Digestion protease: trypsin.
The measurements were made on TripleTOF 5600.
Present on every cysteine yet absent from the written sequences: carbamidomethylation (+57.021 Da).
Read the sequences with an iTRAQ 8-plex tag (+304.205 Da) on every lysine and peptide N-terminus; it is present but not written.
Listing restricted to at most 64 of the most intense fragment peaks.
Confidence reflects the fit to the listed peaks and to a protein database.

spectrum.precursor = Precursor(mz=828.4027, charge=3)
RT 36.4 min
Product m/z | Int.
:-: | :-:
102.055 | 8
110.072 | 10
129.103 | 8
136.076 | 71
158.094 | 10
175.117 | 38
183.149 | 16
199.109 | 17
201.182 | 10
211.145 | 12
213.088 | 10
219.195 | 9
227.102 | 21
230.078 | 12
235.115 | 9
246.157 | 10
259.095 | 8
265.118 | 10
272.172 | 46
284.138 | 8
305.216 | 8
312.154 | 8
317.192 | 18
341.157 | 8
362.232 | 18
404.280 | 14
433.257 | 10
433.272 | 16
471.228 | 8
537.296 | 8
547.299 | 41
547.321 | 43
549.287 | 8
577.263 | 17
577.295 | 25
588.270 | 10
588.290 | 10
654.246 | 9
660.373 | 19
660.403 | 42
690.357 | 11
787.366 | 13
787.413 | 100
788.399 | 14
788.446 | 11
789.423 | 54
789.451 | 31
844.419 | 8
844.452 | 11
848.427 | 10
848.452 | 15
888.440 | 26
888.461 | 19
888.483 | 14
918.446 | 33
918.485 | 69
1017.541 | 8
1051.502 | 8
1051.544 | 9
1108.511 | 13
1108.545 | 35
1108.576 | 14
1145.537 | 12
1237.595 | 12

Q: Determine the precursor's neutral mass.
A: Neutral mass = 3 × (m/z − 1.00728) = 2482.186 Da.

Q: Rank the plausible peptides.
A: GANLEEVNDEGYTPLMEAAR 99%

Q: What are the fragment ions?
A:
m/z 175.117: y(1)
m/z 246.157: y(2)
m/z 317.192: y(3)
m/z 690.357: y(6)
m/z 787.413: y(7)
m/z 888.461: y(8)
m/z 1051.544: y(9)
m/z 1108.545: y(10)
m/z 1237.595: y(11)
m/z 362.232: b(1)
m/z 433.272: b(2)
m/z 547.321: b(3)
m/z 660.403: b(4)
m/z 789.451: b(5)
m/z 918.485: b(6)
m/z 1017.541: b(7)
m/z 158.094: y(1)-17
m/z 183.149: int PL-28
m/z 199.109: int TP
m/z 211.145: int PL
m/z 230.078: int ND
m/z 259.095: int EE
m/z 265.118: int YT
m/z 471.228: int PLME
m/z 102.055: Imm-E
m/z 136.076: Imm-Y

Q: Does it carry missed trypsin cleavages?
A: The peptide contains none.

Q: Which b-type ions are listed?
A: b1, b2, b3, b4, b5, b6 and b7.

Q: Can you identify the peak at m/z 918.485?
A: Identity of m/z 918.485: b(6) - the first 6 residues (GANLEE), charge 1+.

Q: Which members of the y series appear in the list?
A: y1, y2, y3, y6, y7, y8, y9, y10 and y11.